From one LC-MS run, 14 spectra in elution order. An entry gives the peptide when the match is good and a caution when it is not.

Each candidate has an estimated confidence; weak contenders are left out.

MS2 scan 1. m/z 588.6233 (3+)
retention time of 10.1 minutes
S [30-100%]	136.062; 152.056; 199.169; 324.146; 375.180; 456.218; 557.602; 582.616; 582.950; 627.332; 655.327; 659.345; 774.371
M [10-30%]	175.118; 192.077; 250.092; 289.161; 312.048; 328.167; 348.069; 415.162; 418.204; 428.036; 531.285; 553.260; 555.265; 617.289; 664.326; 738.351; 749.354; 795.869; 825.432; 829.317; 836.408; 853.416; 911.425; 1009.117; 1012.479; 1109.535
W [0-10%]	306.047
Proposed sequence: RQGGANAPTHDQIENR
Probability: 99%
Competing matches: none found
Monoisotopic mass: 1762.8459 Da
Bond coverage: 9 of 15
Organism: Caulobacter vibrioides
Order not shown by the fragments: R1-A7
Fragment assignments: 582.95 is precursor-NH3+++, 655.33 is b7+, 774.37 is y6+, 582.62 is precursor-H2O+++, 659.35 is y5+, 627.33 is a7+, 456.22 is y7++, 911.43 is y7+, 289.16 is y2+, 853.42 is b9+, 555.27 is y9++, 1012.48 is y8+, 553.26 is b11++, 738.35 is b14++, 617.29 is b12++, 1109.54 is y9+, 418.20 is y3+, 795.87 is y15-NH3++, 825.43 is a9+, 836.41 is b9-NH3+, 328.17 is b7++, 531.29 is y4+, 175.12 is y1+

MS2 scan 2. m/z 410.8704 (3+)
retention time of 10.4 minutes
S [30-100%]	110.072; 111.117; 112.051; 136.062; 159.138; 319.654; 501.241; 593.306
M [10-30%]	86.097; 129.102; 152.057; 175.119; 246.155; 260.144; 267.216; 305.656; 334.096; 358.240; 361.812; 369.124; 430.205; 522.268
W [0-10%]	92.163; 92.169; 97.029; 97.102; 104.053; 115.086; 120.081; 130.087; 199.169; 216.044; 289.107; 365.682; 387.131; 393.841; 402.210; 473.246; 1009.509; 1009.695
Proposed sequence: RSGEAHAFEAR
Probability: 99%
Competing matches: none found
Monoisotopic mass: 1229.5901 Da
Bond coverage: 6 of 10
Organism: Caulobacter vibrioides
Order not shown by the fragments: R1-E4, F8-E9
Fragment assignments: 110.07 is imm H, 593.31 is y5+, 501.24 is b5+, 319.65 is b6++, 246.16 is y2+, 430.21 is b4+, 522.27 is y4+, 175.12 is y1+, 473.25 is a5+, 402.21 is a4+, 365.68 is y6++, 120.08 is imm F

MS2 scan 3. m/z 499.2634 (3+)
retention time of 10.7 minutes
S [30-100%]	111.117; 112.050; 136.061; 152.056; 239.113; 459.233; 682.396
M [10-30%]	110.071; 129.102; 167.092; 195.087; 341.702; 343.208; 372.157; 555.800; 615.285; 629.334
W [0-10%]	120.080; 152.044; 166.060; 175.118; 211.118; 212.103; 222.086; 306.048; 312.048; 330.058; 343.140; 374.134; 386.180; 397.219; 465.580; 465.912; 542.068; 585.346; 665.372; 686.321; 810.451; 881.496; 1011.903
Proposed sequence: THFGTAAQPNKPAR
Probability: 99%
Competing matches: none found
Monoisotopic mass: 1494.7692 Da
Bond coverage: 9 of 13
Organism: Caulobacter vibrioides
Order not shown by the fragments: G4-A6, N10-K11, P12-A13
Fragment assignments: 682.40 is y6+, 239.11 is b2+, 343.21 is y3+, 341.70 is y6++, 629.33 is y12++, 110.07 is imm H, 555.80 is y11++, 615.29 is b6+, 686.32 is b7+, 175.12 is y1+, 386.18 is b3+, 211.12 is a2+, 810.45 is y7+, 465.91 is y13+++ M+1, 585.35 is y5+, 120.08 is imm F, 665.37 is y6-NH3+, 881.50 is y8+, 397.22 is y7-NH3++, 465.58 is y13+++

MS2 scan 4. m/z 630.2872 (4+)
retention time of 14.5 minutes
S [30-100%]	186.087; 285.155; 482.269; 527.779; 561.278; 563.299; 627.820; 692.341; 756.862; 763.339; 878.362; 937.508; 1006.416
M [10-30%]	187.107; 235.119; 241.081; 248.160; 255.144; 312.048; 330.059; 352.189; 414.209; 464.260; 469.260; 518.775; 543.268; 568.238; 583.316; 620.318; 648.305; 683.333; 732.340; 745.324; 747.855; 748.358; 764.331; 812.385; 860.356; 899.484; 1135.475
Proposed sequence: ERGAFSDDQEEEAPSRPAGPHVH
Probability: 99%
Competing matches: none found
Monoisotopic mass: 2517.1269 Da
Bond coverage: 11 of 22
Organism: Caulobacter vibrioides
Order not shown by the fragments: E1-A4, P14-H21, V22-H23
Fragment assignments: 527.78 is y10++, 692.34 is y13++, 627.82 is y12++, 756.86 is y14++, 563.30 is y11++, 763.34 is b7+, 878.36 is b8+, 561.28 is b5+, 1006.42 is b9+, 683.33 is y13-H2O++, 235.12 is int(PH), 414.21 is b4+, 648.31 is b6+, 812.39 is y15-NH3++, 543.27 is b5-H2O+, 620.32 is a6+, 255.14 is y2+, 748.36 is y14-H2O++ M+1, 747.86 is y14-H2O++, 352.19 is y10+++, 860.36 is b8-H2O+, 518.78 is y10-H2O++, 568.24 is b10++, 745.32 is b7-H2O+

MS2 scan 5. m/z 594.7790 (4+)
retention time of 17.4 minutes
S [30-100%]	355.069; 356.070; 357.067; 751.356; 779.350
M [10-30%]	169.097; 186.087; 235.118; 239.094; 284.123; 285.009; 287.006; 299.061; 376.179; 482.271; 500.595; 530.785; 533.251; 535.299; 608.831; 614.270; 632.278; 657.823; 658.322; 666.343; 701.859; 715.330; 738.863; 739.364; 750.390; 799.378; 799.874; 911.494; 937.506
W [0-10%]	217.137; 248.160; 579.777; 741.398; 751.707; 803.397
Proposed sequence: AGREMSFPADGVSGAT[+79.9663]RAPGPHK
Probability: 45%
Competing matches: AGREMSFPADGVS[+79.9663]GATRAPGPHK, probability 45%
Too few site-determining ions to place the modification firmly.
Organism: Caulobacter vibrioides
Fragment assignments, taking the likeliest candidate: 779.35 is b7+, 751.36 is a7+, 666.34 is y14-H3PO4++, 750.39 is y16-H3PO4++, 632.28 is b6+, 715.33 is y14++, 533.25 is y16+++, 658.32 is y13++ M+1, 701.86 is y15-H3PO4++, 530.79 is y11-H3PO4++, 608.83 is y13-H3PO4++, 657.82 is y13++, 535.30 is y5+, 799.87 is y16++ M+1, 284.12 is int(PAD), 799.38 is y16++, 614.27 is b6-H2O+, 579.78 is y11++

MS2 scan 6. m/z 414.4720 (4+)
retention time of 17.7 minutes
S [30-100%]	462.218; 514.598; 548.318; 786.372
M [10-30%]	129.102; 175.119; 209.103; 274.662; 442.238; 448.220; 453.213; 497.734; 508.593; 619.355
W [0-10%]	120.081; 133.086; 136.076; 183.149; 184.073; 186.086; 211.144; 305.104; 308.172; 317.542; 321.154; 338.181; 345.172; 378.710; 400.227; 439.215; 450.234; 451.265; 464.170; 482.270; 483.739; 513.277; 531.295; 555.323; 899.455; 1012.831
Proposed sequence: IGRLDATGDHAPLYR
Probability: 99%
Competing matches: none found
Monoisotopic mass: 1653.8587 Da
Bond coverage: 8 of 14
Organism: Caulobacter vibrioides
Order not shown by the fragments: G2-D5, A6-D9
Fragment assignments: 548.32 is y4+, 514.60 is y14+++, 619.36 is y5+, 442.24 is int(GRLD), 175.12 is y1+, 274.66 is y4++, 209.10 is int(HA), 183.15 is int(PL-CO), 211.14 is int(PL), 899.46 is b9+, 531.30 is y4-NH3+, 378.71 is y6++, 338.18 is y2+, 451.27 is y3+, 555.32 is b5+, 136.08 is imm Y, 450.23 is b9++, 321.15 is y2-NH3+

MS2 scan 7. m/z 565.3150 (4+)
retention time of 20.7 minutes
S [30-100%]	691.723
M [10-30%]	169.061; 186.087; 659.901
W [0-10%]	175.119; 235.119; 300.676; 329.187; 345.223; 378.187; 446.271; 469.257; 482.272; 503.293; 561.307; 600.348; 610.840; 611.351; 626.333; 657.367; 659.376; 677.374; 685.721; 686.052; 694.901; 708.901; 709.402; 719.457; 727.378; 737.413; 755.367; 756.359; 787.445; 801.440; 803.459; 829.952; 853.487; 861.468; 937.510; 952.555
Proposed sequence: GQPVRDTGEPIRVPVGPGTLGR
Probability: 99%
Competing matches: none found
Monoisotopic mass: 2257.2291 Da
Bond coverage: 12 of 21
Organism: Caulobacter vibrioides
Order not shown by the fragments: G1-Q2, V4-D6, T7-E9, P10-R12, P14-V15, L20-G21
Fragment assignments: 691.72 is y20+++, 659.90 is y13++, 186.09 is b2+, 169.06 is b2-NH3+, 503.29 is y5+, 300.68 is y6++, 853.49 is y9+, 657.37 is y7+, 829.95 is b16++, 600.35 is y6+, 803.46 is y16++, 659.38 is y19+++, 175.12 is y1+, 446.27 is y4+, 801.44 is b15++, 469.26 is b13+++, 952.56 is y10+, 329.19 is y7++, 345.22 is y3+

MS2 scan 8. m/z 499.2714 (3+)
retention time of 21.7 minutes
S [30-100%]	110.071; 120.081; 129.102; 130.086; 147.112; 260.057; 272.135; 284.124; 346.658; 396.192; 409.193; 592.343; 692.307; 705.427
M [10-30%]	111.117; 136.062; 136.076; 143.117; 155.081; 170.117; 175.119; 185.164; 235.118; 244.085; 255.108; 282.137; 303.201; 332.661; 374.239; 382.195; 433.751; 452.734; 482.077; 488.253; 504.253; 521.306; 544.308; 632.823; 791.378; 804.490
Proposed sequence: DRHPGEVLAFAGVK
Probability: 99%
Competing matches: none found
Monoisotopic mass: 1494.7943 Da
Bond coverage: 10 of 13
Organism: Caulobacter vibrioides
Order not shown by the fragments: D1-R2, P4-G5, G12-V13
Fragment assignments: 120.08 is imm F, 346.66 is b6++, 409.19 is b3+, 129.10 is y1-H2O+, 592.34 is y6+, 147.11 is y1+, 705.43 is y7+, 110.07 is imm H, 692.31 is b6+, 396.19 is b7++, 130.09 is y1-NH3+, 284.12 is int(PGE), 272.14 is b2+, 521.31 is y5+, 374.24 is y4+, 282.14 is b5++, 791.38 is b7+, 155.08 is int(PG), 303.20 is y3+, 544.31 is y11++, 488.25 is b9++, 235.12 is int(HP), 452.73 is b8++, 804.49 is y8+, 255.11 is b2-NH3+

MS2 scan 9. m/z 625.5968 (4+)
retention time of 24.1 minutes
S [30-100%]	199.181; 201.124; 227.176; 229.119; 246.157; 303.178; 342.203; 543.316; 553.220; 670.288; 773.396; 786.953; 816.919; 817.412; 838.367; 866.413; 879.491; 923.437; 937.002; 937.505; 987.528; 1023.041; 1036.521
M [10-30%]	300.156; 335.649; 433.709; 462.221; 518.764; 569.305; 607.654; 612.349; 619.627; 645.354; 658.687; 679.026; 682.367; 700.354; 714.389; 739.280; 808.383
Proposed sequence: LLDLATDGQGGPRPLTLTHPDALK
Probability: 90%
Competing matches: none found
Monoisotopic mass: 2498.3493 Da
Bond coverage: 8 of 23
Organism: Caulobacter vibrioides
Order not shown by the fragments: G8-Q9, G10-H19, P20-K24
Fragment assignments: 199.18 is a2+, 937.51 is y18++ M+1, 342.20 is b3+, 987.53 is y19++, 937.00 is y18++, 879.49 is y17++, 786.95 is y15++, 543.32 is y5+, 1023.04 is y20++, 227.18 is b2+, 300.16 is int(DLA), 658.69 is y19+++, 682.37 is y20+++

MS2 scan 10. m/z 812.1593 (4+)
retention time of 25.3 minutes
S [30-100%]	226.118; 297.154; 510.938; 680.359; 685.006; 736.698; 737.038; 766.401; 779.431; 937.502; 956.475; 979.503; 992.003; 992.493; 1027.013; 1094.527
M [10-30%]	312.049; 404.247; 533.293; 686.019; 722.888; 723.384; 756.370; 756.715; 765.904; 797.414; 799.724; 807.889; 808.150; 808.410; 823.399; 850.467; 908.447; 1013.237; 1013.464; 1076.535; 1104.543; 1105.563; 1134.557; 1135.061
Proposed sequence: KADVPRETVPVNHSPYFDVDEAVFETGVK
Probability: 90%
Competing matches: none found
Monoisotopic mass: 3244.6041 Da
Bond coverage: 9 of 28
Organism: Caulobacter vibrioides
Order not shown by the fragments: K1-S14, P15-D18, T26-K29
Fragment assignments: 680.36 is y6+, 779.43 is y7+, 1094.53 is y10+, 685.01 is b18+++, 766.40 is b14++ M+1, 510.94 is b14+++, 1027.01 is b18++, 979.50 is y9+, 297.15 is b3-H2O+, 850.47 is y8+, 765.90 is b14++, 756.37 is b20+++, 533.29 is y5+, 807.89 is precursor-NH3++++, 404.25 is y4+, 1076.54 is b19++

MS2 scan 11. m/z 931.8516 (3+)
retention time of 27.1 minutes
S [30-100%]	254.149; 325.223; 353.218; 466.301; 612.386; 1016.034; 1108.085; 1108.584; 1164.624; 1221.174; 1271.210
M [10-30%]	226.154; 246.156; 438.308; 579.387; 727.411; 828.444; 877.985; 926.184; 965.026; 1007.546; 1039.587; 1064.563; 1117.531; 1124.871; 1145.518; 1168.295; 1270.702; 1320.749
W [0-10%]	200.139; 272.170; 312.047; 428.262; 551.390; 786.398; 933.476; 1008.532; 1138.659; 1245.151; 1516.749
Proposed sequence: GPVVLISNSPRPSHDVVAQLDALGVPR
Probability: 90%
Competing matches: none found
Monoisotopic mass: 2792.5297 Da
Bond coverage: 12 of 26
Organism: Caulobacter vibrioides
Order not shown by the fragments: G1-V3, S9-V16, A18-L20, A22-L23, G24-V25, P26-R27
Fragment assignments: 1108.58 is y21++ M+1, 1164.62 is y22++, 1108.09 is y21++, 1221.17 is y23++, 466.30 is b5+, 254.15 is b3+, 1271.21 is y24++ M+1, 353.22 is b4+, 612.39 is y6+, 325.22 is a4+, 1039.59 is y10+, 438.31 is a5+, 1064.56 is y20++, 579.39 is b6+, 1270.70 is y24++, 828.44 is b16++, 727.41 is y7+, 1007.55 is y19++, 877.99 is b17++, 226.15 is a3+, 926.18 is precursor-NH3+++, 428.26 is y4+, 1138.66 is y11+, 272.17 is y2+, 551.39 is a6+

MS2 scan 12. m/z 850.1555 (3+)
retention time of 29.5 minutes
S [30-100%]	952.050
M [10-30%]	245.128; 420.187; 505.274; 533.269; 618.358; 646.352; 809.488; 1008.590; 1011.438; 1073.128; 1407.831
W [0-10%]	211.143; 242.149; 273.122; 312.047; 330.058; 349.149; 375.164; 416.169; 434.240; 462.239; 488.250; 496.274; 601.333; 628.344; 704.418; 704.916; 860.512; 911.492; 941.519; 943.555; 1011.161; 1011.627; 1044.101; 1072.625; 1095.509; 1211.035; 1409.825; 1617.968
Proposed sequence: IAGYGALPSTPLPEVPRAVGGILTAK
Probability: 90%
Competing matches: none found
Monoisotopic mass: 2547.4425 Da
Bond coverage: 7 of 25
Organism: Caulobacter vibrioides
Order not shown by the fragments: I1-G3, P8-T10, P11-L12, P13-K26
Fragment assignments: 952.05 is y19++, 533.27 is b6+, 809.49 is y16++, 1008.59 is y20++, 505.27 is a6+, 618.36 is a7+, 1073.13 is y22++ M+1, 646.35 is b7+, 1407.83 is y14+, 242.15 is b3+, 628.34 is b7-H2O+, 211.14 is int(LP), 462.24 is b5+, 1617.97 is y16+, 349.15 is int(AGYG), 1072.63 is y22++, 434.24 is a5+, 496.27 is int(PSTPL), 1044.10 is y21++, 704.42 is y14++

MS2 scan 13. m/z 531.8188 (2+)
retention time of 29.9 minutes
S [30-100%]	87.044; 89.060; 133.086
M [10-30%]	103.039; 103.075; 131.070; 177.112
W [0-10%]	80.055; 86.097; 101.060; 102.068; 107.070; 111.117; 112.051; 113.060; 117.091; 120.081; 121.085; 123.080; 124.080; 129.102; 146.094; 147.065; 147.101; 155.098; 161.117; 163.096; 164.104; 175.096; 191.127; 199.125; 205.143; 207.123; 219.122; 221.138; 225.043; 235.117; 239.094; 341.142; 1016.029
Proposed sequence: no reliable match

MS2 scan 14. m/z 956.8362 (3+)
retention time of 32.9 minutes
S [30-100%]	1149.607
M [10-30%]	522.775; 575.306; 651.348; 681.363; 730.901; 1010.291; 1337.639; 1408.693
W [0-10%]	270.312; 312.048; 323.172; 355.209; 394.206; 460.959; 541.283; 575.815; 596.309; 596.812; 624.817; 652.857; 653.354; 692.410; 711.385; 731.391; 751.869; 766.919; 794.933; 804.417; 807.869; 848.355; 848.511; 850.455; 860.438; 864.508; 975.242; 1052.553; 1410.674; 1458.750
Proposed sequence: IETHGIPPQAFLGVAGMPGMTAYAGLLR
Probability: 90%
Competing matches: none found
Monoisotopic mass: 2867.4826 Da
Bond coverage: 11 of 27
Organism: Caulobacter vibrioides
Order not shown by the fragments: I1-I6, P7-A10, A15-G16, G19-M20, T21-A22, Y23-R28
Fragment assignments: 1149.61 is y11+, 681.36 is b13++, 575.31 is y11++, 651.35 is b6+, 522.78 is b10++, 730.90 is b14++, 1408.69 is y14+, 596.81 is b11++ M+1, 596.31 is b11++, 1052.55 is y10+, 794.93 is b16++, 653.35 is b12++ M+1, 864.51 is y8+, 692.41 is y6+, 652.86 is b12++, 860.44 is b17++, 394.21 is int(PPQA), 323.17 is int(PPQ)

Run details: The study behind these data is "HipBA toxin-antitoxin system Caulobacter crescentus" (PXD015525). Species: Caulobacter vibrioides NA1000. The study examines three hipBA toxin-antitoxin modules in Caulobacter crescentus and their role in antibiotic persistence and phosphorylation of aminoacyl-tRNA synthetases. These runs are an initial phosphoproteome of unstressed wild-type NA1000 in exponential growth, analysed as strong cation exchange fractions enriched for phosphopeptides. Experimental condition: strain: NA1000; material: cells; genotype: wild type; time: exponential phase; medium: PYE; extract: SCX fraction, IMAC phosphopeptide enrichment. Digested with trypsin. Fragmentation by HCD; spectra measured on Q Exactive.